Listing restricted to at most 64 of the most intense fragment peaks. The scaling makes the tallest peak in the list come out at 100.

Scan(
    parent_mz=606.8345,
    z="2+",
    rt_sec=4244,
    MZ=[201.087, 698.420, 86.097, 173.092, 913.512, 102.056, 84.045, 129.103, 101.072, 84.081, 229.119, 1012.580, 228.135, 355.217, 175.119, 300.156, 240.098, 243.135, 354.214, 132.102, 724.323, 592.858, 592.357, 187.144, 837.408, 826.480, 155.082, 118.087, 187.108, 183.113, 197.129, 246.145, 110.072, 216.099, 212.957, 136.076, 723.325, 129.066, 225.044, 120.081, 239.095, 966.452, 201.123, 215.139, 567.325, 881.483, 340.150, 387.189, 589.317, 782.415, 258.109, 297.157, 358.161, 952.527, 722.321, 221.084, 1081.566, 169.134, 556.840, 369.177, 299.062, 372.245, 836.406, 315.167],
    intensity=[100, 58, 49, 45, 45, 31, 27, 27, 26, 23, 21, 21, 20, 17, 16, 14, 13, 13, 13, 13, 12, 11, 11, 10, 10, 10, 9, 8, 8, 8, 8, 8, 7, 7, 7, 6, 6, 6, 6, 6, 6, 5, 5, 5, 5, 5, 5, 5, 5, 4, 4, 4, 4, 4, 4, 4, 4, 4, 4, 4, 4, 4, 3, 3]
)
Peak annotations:
132.102: y1
698.420: y6
826.480: y7
913.512: y8
1012.580: y9
201.087: b2
300.156: b3
387.189: b4
881.483: b8
952.527: b9
1081.566: b10
243.135: y2-H2O
369.177: b4-H2O
173.092: a2
187.108: VS internal
201.123: EV-CO internal
216.099: SQ internal
229.119: EV internal
297.157: VSQ-H2O internal
315.167: VSQ internal
567.325: PRLAE internal
84.045: imm(E-H2O)
86.097: imm(L/I)
101.072: imm(Q)
102.056: imm(E)
Proposed peptide: AEVSQPRLAEL (99%)
PTMs: none | Share of listed intensity explained: 61% | Backbone bonds with an ion: 7 of 10 | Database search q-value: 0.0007 | Protein match: Ubiquitin-like modifier-activating enzyme 1 (UBA1, P22314) | Species: Homo sapiens | Observed mass: 1211.654 Da

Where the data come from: The sample comes from Homo sapiens. Experimental condition: strain: HAP1; material: cultured cells; extract: HLA class I immunopeptides (W6/32 immunoprecipitation). Measurement was carried out with no protease digestion. Instrument and fragmentation method: Q Exactive HF, HCD.